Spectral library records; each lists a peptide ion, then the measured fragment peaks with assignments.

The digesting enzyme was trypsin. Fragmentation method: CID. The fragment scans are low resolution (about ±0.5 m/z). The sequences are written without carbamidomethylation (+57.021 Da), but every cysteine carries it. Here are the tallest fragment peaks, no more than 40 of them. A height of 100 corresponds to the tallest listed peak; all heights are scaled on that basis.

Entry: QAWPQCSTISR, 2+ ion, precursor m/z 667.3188
341.0 19
342.0 9
355.0 5
386.1 19 b3
387.1 9
429.0 47
429.9 21
474.8 100 y8(2+)
475.9 19
488.1 8
531.7 5
559.2 5
563.2 6 y5
567.9 36 y9(2+)
568.8 7
577.0 8
578.1 5
608.0 5
613.2 8
622.0 5
631.2 7
635.5 5
637.0 5
640.5 8
641.2 5
649.4 19
650.2 20
650.9 14
651.8 7
653.6 5
658.4 83 prec-H2O(2+)
659.3 41
685.4 5
700.3 5
723.3 5 y6
948.3 38 y8
949.3 21 y8+i
950.3 8
1134.3 5 y9
1135.5 6
Estimated probability: 0.99